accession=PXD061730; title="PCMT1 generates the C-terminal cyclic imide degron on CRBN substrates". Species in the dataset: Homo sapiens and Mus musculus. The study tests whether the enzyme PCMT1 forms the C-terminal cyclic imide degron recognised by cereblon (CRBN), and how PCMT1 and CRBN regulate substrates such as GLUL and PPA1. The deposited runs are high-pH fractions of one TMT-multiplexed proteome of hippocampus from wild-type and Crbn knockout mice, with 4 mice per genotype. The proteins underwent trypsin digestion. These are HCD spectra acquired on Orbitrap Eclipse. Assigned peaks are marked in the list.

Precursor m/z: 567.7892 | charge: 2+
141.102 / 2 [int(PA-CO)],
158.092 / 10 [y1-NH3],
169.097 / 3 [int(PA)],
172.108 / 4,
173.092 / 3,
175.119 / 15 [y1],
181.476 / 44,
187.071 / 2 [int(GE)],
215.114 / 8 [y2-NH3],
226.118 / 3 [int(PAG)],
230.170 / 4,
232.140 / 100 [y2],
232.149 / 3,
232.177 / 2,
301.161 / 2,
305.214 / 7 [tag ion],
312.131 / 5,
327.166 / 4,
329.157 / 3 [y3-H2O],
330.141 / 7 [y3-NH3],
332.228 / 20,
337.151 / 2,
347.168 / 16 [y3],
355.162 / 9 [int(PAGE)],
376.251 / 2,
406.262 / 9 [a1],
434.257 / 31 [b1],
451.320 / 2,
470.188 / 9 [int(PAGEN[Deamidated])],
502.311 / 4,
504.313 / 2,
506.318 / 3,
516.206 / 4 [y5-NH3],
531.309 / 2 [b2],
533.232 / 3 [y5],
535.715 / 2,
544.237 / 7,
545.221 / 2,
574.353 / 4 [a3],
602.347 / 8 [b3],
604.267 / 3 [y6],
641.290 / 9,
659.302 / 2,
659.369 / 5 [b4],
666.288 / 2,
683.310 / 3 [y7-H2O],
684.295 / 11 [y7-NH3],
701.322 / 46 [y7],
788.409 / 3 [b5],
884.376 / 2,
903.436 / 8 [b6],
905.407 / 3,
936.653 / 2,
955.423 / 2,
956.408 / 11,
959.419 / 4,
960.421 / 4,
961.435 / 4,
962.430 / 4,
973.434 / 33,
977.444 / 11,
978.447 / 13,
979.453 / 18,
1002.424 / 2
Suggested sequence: [TMTpro]-EPAGEN[Deamidated]GR, almost certain, 99%
Modified residues: a TMTpro tag on the N-terminus and deamidation on N6; Formula: C40[13C]7H76N12[15N]2O18; Calculated mass: 1133.5638 Da; Matched intensity: 58%; Protein match: NADPH--cytochrome P450 reductase (Por, P37040); Residues: 498-505; Protein's organism: Mus musculus; Neutral mass: 1133.564 Da; Residues the ladder does not order: none